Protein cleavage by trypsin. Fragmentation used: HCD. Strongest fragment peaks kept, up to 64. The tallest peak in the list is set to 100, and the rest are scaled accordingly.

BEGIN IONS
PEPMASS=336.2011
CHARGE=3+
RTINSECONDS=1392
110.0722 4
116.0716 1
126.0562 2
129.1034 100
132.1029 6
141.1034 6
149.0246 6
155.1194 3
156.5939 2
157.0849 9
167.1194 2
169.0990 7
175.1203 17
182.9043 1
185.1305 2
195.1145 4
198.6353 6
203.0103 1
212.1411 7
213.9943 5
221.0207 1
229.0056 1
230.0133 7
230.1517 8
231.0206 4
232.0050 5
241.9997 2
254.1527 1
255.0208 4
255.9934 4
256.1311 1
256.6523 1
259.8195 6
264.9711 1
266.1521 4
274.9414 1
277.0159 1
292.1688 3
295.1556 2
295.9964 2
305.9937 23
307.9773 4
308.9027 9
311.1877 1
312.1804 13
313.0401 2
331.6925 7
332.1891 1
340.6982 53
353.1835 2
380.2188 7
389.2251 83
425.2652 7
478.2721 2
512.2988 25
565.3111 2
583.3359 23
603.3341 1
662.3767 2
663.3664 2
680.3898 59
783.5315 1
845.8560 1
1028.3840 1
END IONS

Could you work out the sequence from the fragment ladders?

The precursor's neutral mass is 1005.581 Da, given m/z 336.2011 and charge 3+.

The y ladder begins at 19.018 (water plus a proton) and is read from the C-terminus:
y1 175.1203: +156.1025 = R
y2 312.1804: +137.0601 = H
y3 425.2652: +113.0848 = L/I
y4 512.2988: +87.0336 = S
y5 583.3359: +71.0371 = A
y6 680.3898: +97.0539 = P
The gap from the last y ion to the whole peptide (MH+) is 326.20, which corresponds to a gap, left open

So far the sequence reads {326.20}PASLHR, with masses in place of the unread parts. Any L could be I.

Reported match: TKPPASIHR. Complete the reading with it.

- TKP: calculated 326.195, observed 326.20
Peptide mass: 1005.572 Da (calculated).

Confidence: high
Ions assigned: y7++ at 389.2251, y6 at 680.3898, y6++ at 340.6982, y4 at 512.2988, y5 at 583.3359, y1 at 175.1203, y2 at 312.1804, b2 at 230.1517, b2-H2O at 212.1411, y6-H2O++ at 331.6925, internal PA at 169.0990, y7-H2O++ at 380.2188, y3 at 425.2652, internal PA-CO at 141.1034, y7+++ at 259.8195, internal PP at 195.1145, internal PPA at 266.1521, imm(H) at 110.0722, y5++ at 292.1688, y6-NH3 at 663.3664, internal PPAS at 353.1835, y2-NH3 at 295.1556, internal PP-CO at 167.1194, b5-NH3 at 478.2721, y6-H2O at 662.3767, y2++ at 156.5939, internal PAS at 256.1311, y4++ at 256.6523, internal PPASIH at 603.3341